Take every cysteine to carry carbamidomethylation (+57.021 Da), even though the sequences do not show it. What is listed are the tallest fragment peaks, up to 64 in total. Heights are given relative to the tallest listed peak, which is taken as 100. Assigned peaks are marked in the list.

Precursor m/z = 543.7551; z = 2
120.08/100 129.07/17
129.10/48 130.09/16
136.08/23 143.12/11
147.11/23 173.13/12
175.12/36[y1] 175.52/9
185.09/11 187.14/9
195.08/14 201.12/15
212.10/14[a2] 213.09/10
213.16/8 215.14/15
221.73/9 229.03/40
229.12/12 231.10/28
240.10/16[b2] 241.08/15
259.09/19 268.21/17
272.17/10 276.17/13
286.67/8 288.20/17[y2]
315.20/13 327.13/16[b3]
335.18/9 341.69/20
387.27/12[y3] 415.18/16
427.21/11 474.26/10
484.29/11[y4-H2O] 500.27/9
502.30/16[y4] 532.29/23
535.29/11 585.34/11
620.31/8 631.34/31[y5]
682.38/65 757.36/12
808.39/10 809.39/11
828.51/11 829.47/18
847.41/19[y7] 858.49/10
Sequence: (-17.03)-QQSEEDVLR (prob. 99%)
PTMs: cyclisation to pyroglutamate on the N-terminus | Elemental formula: C44H71N13O19 | Calculated mass: 1085.4989 Da | Explained intensity: 19% | Cleavages seen: 7 of 8 | From protein: CUGBP Elav-like family member 5 (CELF5, Q8N6W0) | Species: Homo sapiens | Neutral mass: 1085.496 Da

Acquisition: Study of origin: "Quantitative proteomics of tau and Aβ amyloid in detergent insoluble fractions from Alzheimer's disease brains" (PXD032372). The origin of the sample is Homo sapiens. Recorded for this sample: material: frontal cortex; clinical group: Alzheimer's disease. The protease used was trypsin. Acquisition details: instrument Orbitrap Eclipse, fragmentation HCD.